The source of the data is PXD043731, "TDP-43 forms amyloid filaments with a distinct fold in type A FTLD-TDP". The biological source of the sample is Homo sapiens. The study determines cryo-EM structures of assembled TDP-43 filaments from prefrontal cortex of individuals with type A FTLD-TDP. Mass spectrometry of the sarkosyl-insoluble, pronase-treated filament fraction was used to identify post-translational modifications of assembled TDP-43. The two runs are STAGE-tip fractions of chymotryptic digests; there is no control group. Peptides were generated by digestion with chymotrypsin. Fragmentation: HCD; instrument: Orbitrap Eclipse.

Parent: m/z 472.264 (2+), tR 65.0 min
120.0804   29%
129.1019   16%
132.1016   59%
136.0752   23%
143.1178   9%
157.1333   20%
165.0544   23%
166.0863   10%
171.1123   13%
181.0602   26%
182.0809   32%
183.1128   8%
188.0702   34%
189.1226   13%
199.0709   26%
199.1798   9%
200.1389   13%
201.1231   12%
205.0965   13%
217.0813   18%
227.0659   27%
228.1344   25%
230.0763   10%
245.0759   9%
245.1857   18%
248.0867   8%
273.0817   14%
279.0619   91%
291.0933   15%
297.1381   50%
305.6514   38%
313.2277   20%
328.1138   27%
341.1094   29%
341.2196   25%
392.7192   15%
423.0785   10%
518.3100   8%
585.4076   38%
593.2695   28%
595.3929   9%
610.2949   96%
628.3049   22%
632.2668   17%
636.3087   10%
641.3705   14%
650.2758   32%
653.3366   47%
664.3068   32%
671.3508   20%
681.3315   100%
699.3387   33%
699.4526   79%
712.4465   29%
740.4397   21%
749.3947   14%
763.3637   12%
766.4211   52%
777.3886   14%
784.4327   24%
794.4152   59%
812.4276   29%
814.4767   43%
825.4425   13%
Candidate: EDNLRALL (95%) or EDLRQGLL (5%)
More than one peptide fits the precursor and some of the fragments.
PTMs: none
Calculated monoisotopic mass: 942.5134 Da
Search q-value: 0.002
Species: Homo sapiens
Peptide ends: one end was not made by the enzyme
Order not shown by the fragments: L4-R5
Fragment ions under the best match: y_1 132.1016, internal NL-CO 200.1389, a_2 217.0813, b_2-H2O 227.0659, internal NL 228.1344, internal DN 230.0763, b_2 245.0759, y_2 245.1857, b_5-H2O^2+ 305.6514, b_3-H2O 341.1094, y_5 585.4076, b_5-H2O 610.2949, b_5 628.3049, a_6 671.3508, b_6-H2O 681.3315, b_6 699.3387, y_6 699.4526, a_7 784.4327, b_7-H2O 794.4152, b_7 812.4276, y_7 814.4767